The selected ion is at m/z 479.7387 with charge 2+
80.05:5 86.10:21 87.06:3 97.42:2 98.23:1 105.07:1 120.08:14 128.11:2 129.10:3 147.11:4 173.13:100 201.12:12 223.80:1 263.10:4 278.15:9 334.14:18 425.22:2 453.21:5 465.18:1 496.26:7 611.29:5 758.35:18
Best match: SIFDAFMK (secure)
Modified residues: none; Chemical formula: C45H67N9O12S; Calculated monoisotopic mass: 957.4630 Da; Matched intensity: 92%; Bonds covered: 6 of 7; Protein's organism: Nitrososphaera viennensis; Observed mass: 957.463 Da; Residues whose order the peaks leave open: S1-I2
Fragment matches: 173.13 (a2), 86.10 (immonium L/I), 334.14 (int FDA), 758.35 (y6), 120.08 (immonium F), 201.12 (b2), 278.15 (y2), 496.26 (y4), 611.29 (y5), 263.10 (int FD), 147.11 (y1), 129.10 (y1-H2O), 425.22 (y3), 465.18 (int DAFM)

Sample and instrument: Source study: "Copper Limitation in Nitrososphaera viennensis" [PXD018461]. Sample source (organism): Nitrososphaera viennensis EN76. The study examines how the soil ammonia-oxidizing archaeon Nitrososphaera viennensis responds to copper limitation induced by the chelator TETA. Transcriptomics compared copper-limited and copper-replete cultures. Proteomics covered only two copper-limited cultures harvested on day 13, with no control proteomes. Recorded for this sample: strain: EN76; material: cells; treatment: copper limitation (TETA chelator); time: 13 days; extract: TRIzol protein extract. Peptides were generated by digestion with trypsin. Spectra from Q Exactive Plus. Where isotope peaks gave a fragment's charge, it was converted to its singly charged m/z.